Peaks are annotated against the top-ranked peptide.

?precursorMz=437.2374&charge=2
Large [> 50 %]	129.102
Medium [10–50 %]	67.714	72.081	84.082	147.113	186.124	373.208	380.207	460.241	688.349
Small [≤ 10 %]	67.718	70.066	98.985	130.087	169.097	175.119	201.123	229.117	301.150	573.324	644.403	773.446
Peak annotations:
- y1, 147.113
- y3, 373.208
- y4, 460.241
- y5, 573.324
- y6, 688.349
- b2, 186.124
- b3, 301.150
- y1-H2O, 129.102
- y1-NH3, 130.087
- b2-NH3, 169.097
- imm. P, 70.066
- imm. K-NH3, 84.082
Leading candidate: GKDISPEK
Confidence: confident
Runners-up: -
Modifications: none | Molecular formula: C37H64N10O14 | Monoisotopic mass: 872.4603 Da | Intensity explained: 76% | Cleavages seen: 5 of 7 | Source protein: Glycosyl transferase, group 2 family protein (PP_1792, Q88LY4) | Residues: 733-740 | Neutral mass: 872.460 Da | Residues the ladder does not order: G1-K2, P6-E7

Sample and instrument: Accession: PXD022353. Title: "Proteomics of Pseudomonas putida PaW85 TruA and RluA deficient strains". Sample: Pseudomonas putida KT2440. Recorded for this sample: strain: PaW85 (KT2440 isogenic); material: whole cells; genotype: rluA deletion; medium: M9 glucose + casamino acids; time: mid-log phase. Peptides were generated by digestion with trypsin. The measurements were made on LTQ Orbitrap XL.